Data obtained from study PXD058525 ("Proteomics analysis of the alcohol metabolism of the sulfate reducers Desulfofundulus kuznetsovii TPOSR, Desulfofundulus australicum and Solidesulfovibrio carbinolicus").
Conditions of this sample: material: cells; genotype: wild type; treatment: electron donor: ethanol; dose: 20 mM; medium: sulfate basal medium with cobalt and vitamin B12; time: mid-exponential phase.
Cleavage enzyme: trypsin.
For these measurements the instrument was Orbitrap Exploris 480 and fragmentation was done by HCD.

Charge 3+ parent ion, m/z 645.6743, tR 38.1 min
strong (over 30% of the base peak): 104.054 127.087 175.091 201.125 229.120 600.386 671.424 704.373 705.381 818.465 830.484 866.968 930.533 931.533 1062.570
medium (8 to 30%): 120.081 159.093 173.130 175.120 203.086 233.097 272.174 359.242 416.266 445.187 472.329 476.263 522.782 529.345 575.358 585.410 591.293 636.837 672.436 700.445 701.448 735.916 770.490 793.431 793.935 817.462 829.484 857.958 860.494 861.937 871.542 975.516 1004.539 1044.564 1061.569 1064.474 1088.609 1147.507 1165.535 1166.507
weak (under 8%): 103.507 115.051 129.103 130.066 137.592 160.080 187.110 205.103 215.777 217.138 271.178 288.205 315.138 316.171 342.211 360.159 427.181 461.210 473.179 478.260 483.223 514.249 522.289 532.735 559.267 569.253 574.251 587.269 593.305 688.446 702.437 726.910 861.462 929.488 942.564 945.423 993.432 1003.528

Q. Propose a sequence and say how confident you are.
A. AMFDERGWATVAALQLR
Confidence: high

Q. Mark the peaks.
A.
  175.120 y1+
  288.205 y2+
  416.266 y3+
  529.345 y4+
  600.386 y5+
  671.424 y6+
  770.490 y7+
  871.542 y8+
  735.916 y13++
  793.431 y14++
  866.968 y15++
  203.086 b2+
  993.432 b8+
  1064.474 b9+
  532.735 b9++
  271.178 y2-NH3+
  726.910 y13-H2O++
  857.958 y15-H2O++
  1147.507 b10-H2O+
  574.251 b10-H2O++
  175.091 a2+
  104.054 imm M
  120.081 imm F
  159.093 imm W
  793.935 y14++ iso1
Probably mixed in: DLMTEDLIALR [z=2] - b2+ 229.120, y3+ 359.242, b3+ 360.159, b4+ 461.210, y4+ 472.329, y5+ 585.410, y7+ 829.484, y8+ 930.533, y9+ 1061.569